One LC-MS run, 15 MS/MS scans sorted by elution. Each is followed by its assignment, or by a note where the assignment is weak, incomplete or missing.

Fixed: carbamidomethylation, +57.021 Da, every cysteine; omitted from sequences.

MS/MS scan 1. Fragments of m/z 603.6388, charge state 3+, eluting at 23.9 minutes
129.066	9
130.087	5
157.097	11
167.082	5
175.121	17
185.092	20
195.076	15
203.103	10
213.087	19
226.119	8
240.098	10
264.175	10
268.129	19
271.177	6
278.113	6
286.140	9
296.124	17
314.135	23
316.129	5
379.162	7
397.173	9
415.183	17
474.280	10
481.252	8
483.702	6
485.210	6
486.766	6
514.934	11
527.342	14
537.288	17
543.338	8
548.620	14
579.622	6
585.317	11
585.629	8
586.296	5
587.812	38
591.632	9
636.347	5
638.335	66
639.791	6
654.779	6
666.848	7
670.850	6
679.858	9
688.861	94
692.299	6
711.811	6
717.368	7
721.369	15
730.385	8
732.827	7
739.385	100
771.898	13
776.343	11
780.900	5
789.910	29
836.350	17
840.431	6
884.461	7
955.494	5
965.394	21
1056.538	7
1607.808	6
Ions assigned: 175.121 [y1]; 203.103 [a2]; 213.087 [b2-H2O]; 264.175 [y4++]; 314.135 [b3-H2O]; 415.183 [b4-H2O]; 486.766 [y9++]; 527.342 [y4]; 537.288 [y10++]; 587.812 [y11++]; 638.335 [y12++]; 679.858 [y13-H2O++]; 688.861 [y13++]; 730.385 [y14-H2O++]; 739.385 [y14++]; 780.900 [y15-H2O++]; 789.910 [y15++]; 840.431 [y16++]; 884.461 [y8-NH3]; 955.494 [y9-NH3]; 1056.538 [y10-NH3]
Leading candidate: [Acetyl]-STTTTTTTATTGDRVPR
How sure: confident
Formula: C72H125N23O31
Species: Sordaria macrospora
Neutral mass: 1807.895 Da

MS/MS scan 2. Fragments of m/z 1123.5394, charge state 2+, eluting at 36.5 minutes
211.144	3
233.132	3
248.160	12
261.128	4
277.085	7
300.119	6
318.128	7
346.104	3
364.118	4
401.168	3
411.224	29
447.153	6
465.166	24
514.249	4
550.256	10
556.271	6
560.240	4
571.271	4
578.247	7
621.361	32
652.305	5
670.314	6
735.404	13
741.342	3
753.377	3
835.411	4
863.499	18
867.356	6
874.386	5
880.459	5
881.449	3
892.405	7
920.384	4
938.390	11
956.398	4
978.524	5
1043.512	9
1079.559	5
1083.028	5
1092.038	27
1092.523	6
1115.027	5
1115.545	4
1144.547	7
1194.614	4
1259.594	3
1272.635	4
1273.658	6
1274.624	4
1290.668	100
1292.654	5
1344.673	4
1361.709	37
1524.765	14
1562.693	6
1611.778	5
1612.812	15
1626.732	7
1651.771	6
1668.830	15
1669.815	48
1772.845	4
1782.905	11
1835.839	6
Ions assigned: 211.144 [int(PI)]; 233.132 [int(M[Oxidation]I-CO)]; 248.160 [y2]; 261.128 [int(M[Oxidation]I)]; 277.085 [int(EM[Oxidation])]; 300.119 [b3-H2O]; 318.128 [b3]; 346.104 [int(SEM[Oxidation]-H2O)]; 364.118 [int(SEM[Oxidation])]; 401.168 [b4-CH4SO]; 411.224 [y3]; 447.153 [b4-H2O]; 465.166 [b4]; 514.249 [b5-CH4SO]; 550.256 [a5]; 556.271 [int(PNTDK)]; 560.240 [b5-H2O]; 571.271 [b6-CH4SO]; 578.247 [b5]; 621.361 [y5]; 670.314 [int(PNTDKN)]; 735.404 [y6]; 863.499 [y7]; 867.356 [b8-H2O]; 892.405 [b9-CH4SO]; 938.390 [b9-H2O]; 956.398 [b9]; 978.524 [y8]; 1079.559 [y9]; 1115.027 [p-NH3++]; 1273.658 [y11-NH3]; 1290.668 [y11]; 1344.673 [y12-NH3]; 1361.709 [y12]; 1524.765 [y13]; 1611.778 [y14]; 1651.771 [y15-NH3]; 1668.830 [y15]; 1835.839 [b17]
Leading candidate: TSEM[Oxidation]IGSYAPNTDKNPIYTK
How sure: confident
Formula: C97H152N24O35S
Species: Sordaria macrospora
Neutral mass: 2245.064 Da

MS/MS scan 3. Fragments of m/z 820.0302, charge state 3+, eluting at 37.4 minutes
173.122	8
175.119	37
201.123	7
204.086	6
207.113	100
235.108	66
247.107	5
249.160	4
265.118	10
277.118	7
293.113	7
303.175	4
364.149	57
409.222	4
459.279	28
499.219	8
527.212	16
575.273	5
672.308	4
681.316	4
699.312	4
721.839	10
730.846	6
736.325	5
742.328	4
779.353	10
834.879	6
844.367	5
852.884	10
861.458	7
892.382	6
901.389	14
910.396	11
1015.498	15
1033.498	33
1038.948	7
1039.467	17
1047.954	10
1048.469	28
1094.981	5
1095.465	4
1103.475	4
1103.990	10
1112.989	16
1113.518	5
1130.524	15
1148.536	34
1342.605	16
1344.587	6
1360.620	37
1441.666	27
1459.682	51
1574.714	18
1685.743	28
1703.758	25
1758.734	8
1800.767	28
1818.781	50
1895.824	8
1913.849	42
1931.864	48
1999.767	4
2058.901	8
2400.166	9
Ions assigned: 175.119 [y1]; 207.113 [a2]; 235.108 [b2]; 265.118 [int(EY-CO)]; 277.118 [int(FE)]; 293.113 [int(EY)]; 364.149 [b3]; 409.222 [y6++]; 459.279 [y3]; 499.219 [a4]; 527.212 [b4]; 721.839 [y12-NH3++]; 779.353 [y13-NH3++]; 901.389 [y15-NH3++]; 1015.498 [y8-H2O]; 1033.498 [y8]; 1039.467 [y17-NH3++]; 1047.954 [y17++]; 1103.475 [y18-H2O++]; 1130.524 [y9-H2O]; 1148.536 [y9]; 1342.605 [y11-H2O]; 1360.620 [y11]; 1441.666 [y12-H2O]; 1459.682 [y12]; 1574.714 [y13]; 1685.743 [y14-H2O]; 1703.758 [y14]; 1800.767 [y15-H2O]; 1818.781 [y15]; 1913.849 [y16-H2O]; 1931.864 [y16]
Leading candidate: SFEYLDEDVPDDSESRDQRR
How sure: confident
Formula: C101H152N30O42
Species: Sordaria macrospora
Neutral mass: 2457.069 Da

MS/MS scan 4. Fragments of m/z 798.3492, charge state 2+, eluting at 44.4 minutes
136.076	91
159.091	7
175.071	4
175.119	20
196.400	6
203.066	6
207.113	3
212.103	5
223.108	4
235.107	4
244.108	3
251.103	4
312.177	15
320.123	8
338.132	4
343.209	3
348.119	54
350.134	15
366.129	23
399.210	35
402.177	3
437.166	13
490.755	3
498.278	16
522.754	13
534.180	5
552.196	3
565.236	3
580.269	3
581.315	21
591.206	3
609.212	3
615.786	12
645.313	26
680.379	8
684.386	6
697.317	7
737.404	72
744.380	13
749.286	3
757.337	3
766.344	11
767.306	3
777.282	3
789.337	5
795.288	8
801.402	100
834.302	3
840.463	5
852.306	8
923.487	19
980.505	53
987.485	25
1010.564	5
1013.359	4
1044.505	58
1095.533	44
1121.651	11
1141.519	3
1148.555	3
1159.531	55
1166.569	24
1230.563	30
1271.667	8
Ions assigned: 136.076 [Y immonium]; 159.091 [W immonium]; 175.071 [a2]; 175.119 [y1]; 203.066 [b2]; 207.113 [int(YA-CO)]; 223.108 [int(SY-CO)]; 235.107 [int(YA)]; 244.108 [int(GW)]; 251.103 [int(SY)]; 312.177 [y2]; 338.132 [a3]; 348.119 [b3-H2O]; 350.134 [int(YAD)]; 366.129 [b3]; 399.210 [y3]; 437.166 [b4]; 490.755 [y9-CH4SO++]; 498.278 [y4]; 522.754 [y9++]; 534.180 [b5-H2O]; 552.196 [b5]; 580.269 [y10++]; 581.315 [y5-CH4SO]; 591.206 [b6-H2O]; 609.212 [b6]; 615.786 [y11++]; 645.313 [y5]; 680.379 [y6-CH4SO]; 697.317 [y12++]; 737.404 [y7-CH4SO]; 744.380 [y6]; 766.344 [p-CH4SO++]; 777.282 [b7-H2O]; 789.337 [p-H2O++]; 795.288 [b7]; 801.402 [y7]; 834.302 [b8-H2O]; 923.487 [y8-CH4SO]; 980.505 [y9-CH4SO]; 987.485 [y8]; 1044.505 [y9]; 1095.533 [y10-CH4SO]; 1141.519 [y10-H2O]; 1159.531 [y10]; 1166.569 [y11-CH4SO]; 1230.563 [y11]
Leading candidate: DSYADGWGVM[Oxidation]VSHR
How sure: confident
Formula: C68H98N20O23S
Species: Sordaria macrospora
Neutral mass: 1594.684 Da

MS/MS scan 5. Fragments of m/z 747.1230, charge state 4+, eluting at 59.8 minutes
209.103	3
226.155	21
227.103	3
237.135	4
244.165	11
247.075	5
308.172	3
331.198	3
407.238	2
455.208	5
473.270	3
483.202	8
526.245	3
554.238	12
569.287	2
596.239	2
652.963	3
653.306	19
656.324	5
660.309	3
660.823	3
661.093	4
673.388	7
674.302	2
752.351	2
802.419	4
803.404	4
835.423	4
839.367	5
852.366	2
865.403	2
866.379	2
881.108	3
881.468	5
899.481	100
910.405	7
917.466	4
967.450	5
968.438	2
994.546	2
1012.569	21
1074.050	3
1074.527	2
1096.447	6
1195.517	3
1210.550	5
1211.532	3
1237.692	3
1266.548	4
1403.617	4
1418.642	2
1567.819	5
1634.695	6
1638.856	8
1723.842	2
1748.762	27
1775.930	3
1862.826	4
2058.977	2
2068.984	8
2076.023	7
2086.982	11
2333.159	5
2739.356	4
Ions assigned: 209.103 [int(HA)]; 226.155 [y2-H2O]; 227.103 [int(PE)]; 237.135 [y5++]; 244.165 [y2]; 247.075 [b2]; 308.172 [int(VHA)]; 331.198 [y3]; 407.238 [int(VHAV)]; 455.208 [a4]; 473.270 [y5]; 483.202 [b4]; 526.245 [a5]; 554.238 [b5]; 653.306 [b6]; 673.388 [y7]; 674.302 [b12++]; 802.419 [y8]; 866.379 [b16-NH3++]; 881.468 [y9-H2O]; 899.481 [y9]; 967.450 [b9]; 994.546 [y10-H2O]; 1012.569 [y10]; 1074.050 [y21++]; 1210.550 [b11]; 1237.692 [y12]; 1418.642 [b13]; 1567.819 [y15]; 1634.695 [b15]; 1638.856 [y16]; 1748.762 [b16]; 1775.930 [y17]; 2068.984 [b19-H2O]; 2076.023 [y20]; 2086.982 [b19]; 2333.159 [y22]; 2739.356 [y26]
Leading candidate: MDVHAVWAGWGHASENPKLPESLAASPK
How sure: confident
Formula: C134H201N37O39S
Species: Sordaria macrospora
Neutral mass: 2984.463 Da

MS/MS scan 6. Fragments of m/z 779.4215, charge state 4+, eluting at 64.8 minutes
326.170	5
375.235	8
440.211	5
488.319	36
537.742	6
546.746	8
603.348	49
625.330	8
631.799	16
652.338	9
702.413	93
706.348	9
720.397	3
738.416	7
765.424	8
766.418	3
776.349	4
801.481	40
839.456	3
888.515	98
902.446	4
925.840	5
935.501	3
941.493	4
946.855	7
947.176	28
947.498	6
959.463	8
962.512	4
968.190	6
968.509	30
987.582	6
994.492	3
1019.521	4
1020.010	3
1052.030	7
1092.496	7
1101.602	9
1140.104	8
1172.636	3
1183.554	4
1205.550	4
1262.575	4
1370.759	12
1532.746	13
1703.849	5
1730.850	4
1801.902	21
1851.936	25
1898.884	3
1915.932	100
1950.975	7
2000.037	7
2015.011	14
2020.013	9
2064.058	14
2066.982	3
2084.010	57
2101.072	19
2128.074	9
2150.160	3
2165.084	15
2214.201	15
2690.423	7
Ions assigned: 326.170 [int(IPD)]; 375.235 [y3]; 440.211 [int(PDLN)]; 488.319 [y4]; 603.348 [y5]; 625.330 [int(PDLNGK)]; 702.413 [y6]; 801.481 [y7]; 888.515 [y8]; 987.582 [y9]; 1370.759 [y13]; 2064.058 [y19]; 2128.074 [b20]; 2165.084 [y20]; 2214.201 [y21-CH4SO]; 2690.423 [y25]
Leading candidate: VIPDLNGKLTGM[Oxidation]SM[Oxidation]RVPTANVSVVDLTVR
How sure: probable
Formula: C133H232N38O43S2
Species: Sordaria macrospora
Neutral mass: 3113.657 Da

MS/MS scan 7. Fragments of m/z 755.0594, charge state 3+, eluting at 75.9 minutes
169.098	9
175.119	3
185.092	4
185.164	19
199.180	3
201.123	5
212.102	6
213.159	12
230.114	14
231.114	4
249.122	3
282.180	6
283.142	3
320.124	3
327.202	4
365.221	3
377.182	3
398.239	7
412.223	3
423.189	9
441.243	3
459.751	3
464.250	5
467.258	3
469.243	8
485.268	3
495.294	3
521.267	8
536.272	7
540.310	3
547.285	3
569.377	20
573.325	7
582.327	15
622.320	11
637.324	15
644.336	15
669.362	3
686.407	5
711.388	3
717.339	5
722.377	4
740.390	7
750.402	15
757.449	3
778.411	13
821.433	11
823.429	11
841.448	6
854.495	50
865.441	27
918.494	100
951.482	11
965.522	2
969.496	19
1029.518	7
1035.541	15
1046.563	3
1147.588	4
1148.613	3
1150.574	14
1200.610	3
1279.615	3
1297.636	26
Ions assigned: 169.098 [int(PA)]; 185.092 [b2]; 201.123 [int(LS)]; 212.102 [y3++]; 230.114 [int(TQ)]; 231.114 [int(FT-H2O)]; 249.122 [int(FT)]; 282.180 [int(PAL)]; 377.182 [int(TQF)]; 398.239 [int(NGLL)]; 423.189 [y3]; 441.243 [a5]; 459.751 [y8++]; 469.243 [b5]; 495.294 [int(PNGLL)]; 536.272 [y4]; 573.325 [y5-CH4SO]; 582.327 [b6]; 637.324 [y5]; 669.362 [b7]; 686.407 [y6-CH4SO]; 722.377 [b8-H2O]; 740.390 [b8]; 750.402 [y6]; 821.433 [y7]; 823.429 [b9-H2O]; 841.448 [b9]; 854.495 [y8-CH4SO]; 918.494 [y8]; 951.482 [b10-H2O]; 969.496 [b10]; 1029.518 [y9-NH3]; 1046.563 [y9]; 1147.588 [y10]; 1200.610 [b12-NH3]
Leading candidate: SPNGLLSATQFTQPALTLM[Oxidation]EK
How sure: confident
Formula: C99H163N25O33S
Species: Sordaria macrospora
Neutral mass: 2262.156 Da

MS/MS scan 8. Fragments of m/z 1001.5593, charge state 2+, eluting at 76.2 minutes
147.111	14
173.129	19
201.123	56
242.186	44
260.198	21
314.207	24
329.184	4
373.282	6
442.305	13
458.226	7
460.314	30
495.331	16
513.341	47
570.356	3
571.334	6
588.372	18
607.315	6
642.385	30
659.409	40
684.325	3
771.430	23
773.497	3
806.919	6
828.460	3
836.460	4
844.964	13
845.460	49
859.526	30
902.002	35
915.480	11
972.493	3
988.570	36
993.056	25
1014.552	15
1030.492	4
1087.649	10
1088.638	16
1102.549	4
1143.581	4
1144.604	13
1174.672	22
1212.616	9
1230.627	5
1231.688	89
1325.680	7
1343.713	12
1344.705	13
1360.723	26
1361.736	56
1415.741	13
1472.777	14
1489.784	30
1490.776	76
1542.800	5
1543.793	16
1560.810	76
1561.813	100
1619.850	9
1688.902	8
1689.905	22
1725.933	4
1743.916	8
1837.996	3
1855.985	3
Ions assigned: 147.111 [y1]; 173.129 [a2]; 201.123 [b2]; 242.186 [y2-H2O]; 260.198 [y2]; 314.207 [b3]; 329.184 [int(KAE)]; 373.282 [y3]; 442.305 [b4]; 458.226 [int(KAEE)]; 460.314 [y4]; 495.331 [b5-H2O]; 513.341 [b5]; 570.356 [y5-H2O]; 571.334 [y5-NH3]; 588.372 [y5]; 642.385 [b6]; 659.409 [y6]; 771.430 [b7]; 806.919 [b16-NH3++]; 828.460 [b8]; 836.460 [y16-NH3++]; 844.964 [y16++]; 859.526 [y8]; 915.480 [b9]; 988.570 [y9]; 993.056 [p-NH3++]; 1014.552 [b10]; 1087.649 [y10]; 1143.581 [b11]; 1174.672 [y11]; 1212.616 [b12-H2O]; 1230.627 [b12]; 1231.688 [y12]; 1325.680 [b13-H2O]; 1343.713 [b13]; 1344.705 [b13 iso1]; 1360.723 [y13]; 1472.777 [y14-NH3]; 1489.784 [y14]; 1542.800 [b15]; 1543.793 [y15-NH3]; 1560.810 [y15]; 1561.813 [y15 iso1]; 1688.902 [y16]; 1837.996 [b18-H2O]; 1855.985 [b18]
Leading candidate: SLLKAEEGSVESIAQSLLK
How sure: confident
Formula: C87H152N22O31
Species: Sordaria macrospora
Neutral mass: 2001.104 Da

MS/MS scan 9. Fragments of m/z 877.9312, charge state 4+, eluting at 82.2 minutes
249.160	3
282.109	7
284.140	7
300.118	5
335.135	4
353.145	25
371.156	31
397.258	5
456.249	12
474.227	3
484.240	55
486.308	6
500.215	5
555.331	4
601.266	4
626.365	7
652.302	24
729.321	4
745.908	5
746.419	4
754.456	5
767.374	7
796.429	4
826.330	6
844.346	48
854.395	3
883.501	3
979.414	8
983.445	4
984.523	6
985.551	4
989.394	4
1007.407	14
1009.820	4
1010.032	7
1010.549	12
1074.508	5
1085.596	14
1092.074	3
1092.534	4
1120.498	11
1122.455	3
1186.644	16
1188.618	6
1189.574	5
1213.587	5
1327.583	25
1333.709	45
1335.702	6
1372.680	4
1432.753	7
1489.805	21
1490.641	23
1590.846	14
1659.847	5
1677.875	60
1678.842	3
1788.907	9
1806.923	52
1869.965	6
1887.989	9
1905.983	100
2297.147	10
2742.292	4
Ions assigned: 282.109 [b3-H2O]; 284.140 [int(PW)]; 300.118 [b3]; 353.145 [b4-H2O]; 371.156 [b4]; 397.258 [y3]; 484.240 [b5]; 500.215 [int(PWSE)]; 555.331 [y5]; 626.365 [y6]; 754.456 [y7]; 767.374 [b7]; 854.395 [b8]; 883.501 [y8]; 983.445 [b9]; 1010.032 [y19++]; 1085.596 [y10]; 1186.644 [y11]; 1327.583 [b13]; 1333.709 [y12]; 1489.805 [y14]; 1490.641 [b14]; 1590.846 [y15]; 1659.847 [y16-H2O]; 1677.875 [y16]; 1788.907 [y17-H2O]; 1806.923 [y17]; 1887.989 [y18-H2O]; 1905.983 [y18]; 2297.147 [y21]
Leading candidate: DPSAIPWSETGADYIVESTGVFTTTEKASAHLK
How sure: confident
Formula: C156H238N38O54
Species: Sordaria macrospora
Neutral mass: 3507.696 Da

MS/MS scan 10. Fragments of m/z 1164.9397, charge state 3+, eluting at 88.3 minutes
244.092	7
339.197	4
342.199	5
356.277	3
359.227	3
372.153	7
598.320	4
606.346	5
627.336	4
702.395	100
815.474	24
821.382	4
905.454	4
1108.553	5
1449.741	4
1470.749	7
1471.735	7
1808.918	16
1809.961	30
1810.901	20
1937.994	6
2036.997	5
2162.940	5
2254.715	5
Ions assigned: 244.092 [int(DQ)]; 342.199 [b3]; 372.153 [int(DQQ)]; 598.320 [b5]; 702.395 [y6]; 815.474 [y7]; 1470.749 [y14]; 1808.918 [y17]; 1937.994 [y18]
Leading candidate: LIDQQSCGSLAAVIVEPIQSSGGMHVLPPGYLR
How sure: possible
Neutral mass: 3491.797 Da

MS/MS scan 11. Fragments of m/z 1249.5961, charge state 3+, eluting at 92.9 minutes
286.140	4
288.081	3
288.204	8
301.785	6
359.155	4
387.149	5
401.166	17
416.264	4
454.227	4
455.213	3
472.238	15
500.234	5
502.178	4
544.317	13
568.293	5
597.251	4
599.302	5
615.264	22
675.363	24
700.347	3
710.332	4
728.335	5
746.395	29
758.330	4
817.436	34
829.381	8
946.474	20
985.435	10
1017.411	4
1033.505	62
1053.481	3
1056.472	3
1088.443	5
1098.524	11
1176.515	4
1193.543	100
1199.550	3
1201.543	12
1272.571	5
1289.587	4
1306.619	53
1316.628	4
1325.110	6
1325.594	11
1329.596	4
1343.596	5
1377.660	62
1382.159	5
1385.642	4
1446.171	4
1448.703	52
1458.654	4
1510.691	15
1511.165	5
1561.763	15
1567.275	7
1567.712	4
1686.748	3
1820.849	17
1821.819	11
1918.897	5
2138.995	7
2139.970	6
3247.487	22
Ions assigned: 286.140 [b3]; 288.081 [int(GDD)]; 288.204 [y2]; 359.155 [int(VGSD)]; 387.149 [int(GDDV)]; 401.166 [b4]; 416.264 [y3]; 472.238 [a5]; 500.234 [b5]; 544.317 [y4]; 597.251 [b6-H2O]; 615.264 [b6]; 675.363 [y5]; 700.347 [a7]; 710.332 [b7-H2O]; 728.335 [b7]; 746.395 [y6]; 817.436 [y7]; 946.474 [y8]; 985.435 [b9]; 1033.505 [y9]; 1098.524 [b10]; 1176.515 [y10-NH3]; 1193.543 [y10]; 1289.587 [y24++]; 1306.619 [y11]; 1316.628 [y25-NH3++]; 1325.110 [y25++]; 1377.660 [y12]; 1448.703 [y13]; 1561.763 [y14]; 1820.849 [y17]; 3247.487 [y30]
Leading candidate: LGDDVDLEQIAAETHGYVGSDIAALCSEAAMQQIR
How sure: confident
Formula: C157H252N44O58S2
Species: Sordaria macrospora
Neutral mass: 3745.766 Da

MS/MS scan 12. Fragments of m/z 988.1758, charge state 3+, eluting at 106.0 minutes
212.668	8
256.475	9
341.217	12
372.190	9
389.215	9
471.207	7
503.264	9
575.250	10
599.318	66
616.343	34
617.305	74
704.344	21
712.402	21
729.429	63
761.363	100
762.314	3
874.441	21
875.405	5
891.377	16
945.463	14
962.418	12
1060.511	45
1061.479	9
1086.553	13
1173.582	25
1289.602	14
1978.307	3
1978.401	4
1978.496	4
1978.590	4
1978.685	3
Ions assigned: 341.217 [int(INL)]; 372.190 [b3-NH3]; 389.215 [b3]; 503.264 [b4]; 599.318 [b5-NH3]; 616.343 [b5]; 617.305 [y5]; 704.344 [y6]; 712.402 [b6-NH3]; 729.429 [b6]; 761.363 [y7]; 874.441 [y8]; 1060.511 [y10]; 1173.582 [y11]
Leading candidate: QFINLIPSENFTSQAVLDALGSPMQNK
How sure: probable
Formula: C131H208N34O42S
Species: Sordaria macrospora
Neutral mass: 2961.506 Da

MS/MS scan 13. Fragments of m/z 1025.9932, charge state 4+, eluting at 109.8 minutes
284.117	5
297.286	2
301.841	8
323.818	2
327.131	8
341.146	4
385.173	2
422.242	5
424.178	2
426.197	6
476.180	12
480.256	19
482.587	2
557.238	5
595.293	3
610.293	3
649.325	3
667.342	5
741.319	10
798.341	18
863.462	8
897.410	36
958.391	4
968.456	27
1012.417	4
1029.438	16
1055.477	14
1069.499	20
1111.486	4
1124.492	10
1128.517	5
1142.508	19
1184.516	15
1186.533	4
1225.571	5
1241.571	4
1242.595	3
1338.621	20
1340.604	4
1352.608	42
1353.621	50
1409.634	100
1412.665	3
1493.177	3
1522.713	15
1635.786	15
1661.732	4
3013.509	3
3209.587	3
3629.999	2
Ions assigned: 327.131 [int(PDN)]; 341.146 [int(GPAD)]; 385.173 [int(PADT)]; 422.242 [int(PPAGV)]; 426.197 [int(VPDN)]; 476.180 [b4]; 480.256 [y4]; 557.238 [int(PDNVM)]; 595.293 [y5]; 741.319 [b7]; 798.341 [b8]; 897.410 [b9]; 968.456 [y8]; 1055.477 [b11]; 1069.499 [y9]; 1124.492 [b12-H2O]; 1142.508 [b12]; 1184.516 [y10]; 1338.621 [b14]; 1352.608 [y12]; 1353.621 [y12 iso1]; 1409.634 [y13]; 1522.713 [y14]; 1635.786 [y15]
Leading candidate: MQTDPPAGVSASPVPDNVMTWNAVIIGPADTPFEDGTFR
How sure: probable
Formula: C181H274N46O59S2
Species: Sordaria macrospora
Neutral mass: 4099.944 Da

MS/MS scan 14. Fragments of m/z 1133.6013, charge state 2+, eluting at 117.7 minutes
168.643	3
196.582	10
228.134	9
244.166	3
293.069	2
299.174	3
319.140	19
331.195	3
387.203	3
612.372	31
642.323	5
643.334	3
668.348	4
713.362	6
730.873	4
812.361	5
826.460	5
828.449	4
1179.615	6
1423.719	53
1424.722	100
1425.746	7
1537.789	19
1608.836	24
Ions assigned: 228.134 [int(IN)]; 244.166 [y2]; 299.174 [int(NLA)]; 319.140 [b3]; 331.195 [y3]; 612.372 [y6]; 642.323 [b6-NH3]; 713.362 [b7-NH3]; 826.460 [b8-NH3]; 828.449 [y8]; 1179.615 [y11]; 1423.719 [y13]
Leading candidate: NGFINLALPFFGFSEPIASPK
How sure: probable
Formula: C110H160N24O28
Species: Sordaria macrospora
Neutral mass: 2265.188 Da

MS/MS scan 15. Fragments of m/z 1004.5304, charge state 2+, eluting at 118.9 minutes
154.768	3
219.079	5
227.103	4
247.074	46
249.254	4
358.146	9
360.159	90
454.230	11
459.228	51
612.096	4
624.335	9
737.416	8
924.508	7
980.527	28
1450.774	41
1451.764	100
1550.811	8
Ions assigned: 219.079 [a2]; 227.103 [int(PE)]; 247.074 [b2]; 358.146 [int(PEM)]; 360.159 [b3]; 454.230 [y4]; 459.228 [b4]; 624.335 [y6]; 737.416 [y7]; 980.527 [y10]; 1450.774 [y14]
Leading candidate: DMIVVPEMIGSVIGIYSGK
How sure: probable
Formula: C90H150N20O27S2
Species: Sordaria macrospora
Neutral mass: 2007.046 Da

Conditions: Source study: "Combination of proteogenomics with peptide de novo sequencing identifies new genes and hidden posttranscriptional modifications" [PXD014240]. Taxon: Sordaria macrospora. Sample conditions: strain: R19027 (wild type); genotype: wild type; genome: PRJNA391581; material: mycelium; time: 7 days; medium: BMM liquid medium; method: trypsin digestion, pH 8. Enzymatic digestion was performed using trypsin.